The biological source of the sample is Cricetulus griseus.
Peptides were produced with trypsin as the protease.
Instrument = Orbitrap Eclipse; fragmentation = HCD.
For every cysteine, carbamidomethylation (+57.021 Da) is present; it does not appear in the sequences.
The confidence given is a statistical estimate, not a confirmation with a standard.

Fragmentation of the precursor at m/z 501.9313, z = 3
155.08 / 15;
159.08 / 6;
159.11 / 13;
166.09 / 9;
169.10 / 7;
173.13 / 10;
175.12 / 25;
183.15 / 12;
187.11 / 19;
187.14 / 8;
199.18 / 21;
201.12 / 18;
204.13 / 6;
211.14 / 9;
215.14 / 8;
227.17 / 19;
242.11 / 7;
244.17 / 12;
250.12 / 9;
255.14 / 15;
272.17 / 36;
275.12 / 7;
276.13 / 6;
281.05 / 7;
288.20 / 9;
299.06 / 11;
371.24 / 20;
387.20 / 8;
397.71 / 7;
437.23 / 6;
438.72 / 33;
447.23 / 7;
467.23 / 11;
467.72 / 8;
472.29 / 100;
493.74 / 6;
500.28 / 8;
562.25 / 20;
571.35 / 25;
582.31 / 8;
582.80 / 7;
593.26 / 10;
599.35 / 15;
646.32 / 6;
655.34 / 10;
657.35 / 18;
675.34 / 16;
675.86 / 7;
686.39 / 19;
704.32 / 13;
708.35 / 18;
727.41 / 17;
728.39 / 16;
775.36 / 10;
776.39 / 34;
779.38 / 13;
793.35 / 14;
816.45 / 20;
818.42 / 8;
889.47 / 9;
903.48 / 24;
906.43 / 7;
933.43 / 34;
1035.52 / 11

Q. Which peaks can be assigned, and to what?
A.
175.12: y1 +R
272.17: y2 +P
371.24: y3 +V
472.29: y4 +T
571.35: y5 +V
686.39: y6 +D
1035.52: y9 +GEY
582.31: y10++ +K
155.08: b2 +GP
242.11: b3 +S
655.34: b7
933.43: b9 +YD
255.14: y2-NH3

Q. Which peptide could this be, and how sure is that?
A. GPSVKGEYDVTVPR
Reliability: 99%
Not ruled out: none in contention

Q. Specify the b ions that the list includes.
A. b2, b3, b7 and b9.

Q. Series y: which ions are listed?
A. y1, y2, y3, y4, y5, y6, y9 and y10.

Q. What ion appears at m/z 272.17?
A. m/z 272.17 represents y2, namely the last 2 residues (PR), charge 1+.